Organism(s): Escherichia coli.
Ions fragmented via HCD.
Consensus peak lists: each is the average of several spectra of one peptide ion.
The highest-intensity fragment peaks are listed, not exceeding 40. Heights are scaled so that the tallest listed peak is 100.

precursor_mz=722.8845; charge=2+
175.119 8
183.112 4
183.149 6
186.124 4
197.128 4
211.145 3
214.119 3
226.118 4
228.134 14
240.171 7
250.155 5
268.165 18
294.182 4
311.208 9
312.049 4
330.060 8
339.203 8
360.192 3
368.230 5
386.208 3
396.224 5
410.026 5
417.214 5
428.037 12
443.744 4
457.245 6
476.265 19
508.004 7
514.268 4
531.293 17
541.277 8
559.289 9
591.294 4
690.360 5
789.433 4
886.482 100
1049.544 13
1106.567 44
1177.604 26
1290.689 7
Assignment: GPLAGYPVVDMGIR
Reliability: 0.99
Chemical formula: C65H105N17O18S; Explained intensity: 82%; Species: Escherichia coli; Order taken from the database: G1-P2, M11-I13
Peak assignments:
m/z 175.12: y1
m/z 183.15: int PL-CO
m/z 197.13: int PV
m/z 211.15: int PL
m/z 240.17: a3
m/z 250.16: b3-H2O
m/z 268.17: b3
m/z 311.21: a4
m/z 339.20: b4
m/z 360.19: int YPV
m/z 368.23: a5
m/z 386.21: y7-H2O++
m/z 396.22: b5
m/z 417.21: int GYPV
m/z 443.74: y8++
m/z 476.27: y4
m/z 531.29: a6
m/z 541.28: b6-H2O
m/z 559.29: b6
m/z 591.29: y5
m/z 690.36: y6
m/z 789.43: y7
m/z 886.48: y8
m/z 1049.54: y9
m/z 1106.57: y10
m/z 1177.60: y11
m/z 1290.69: y12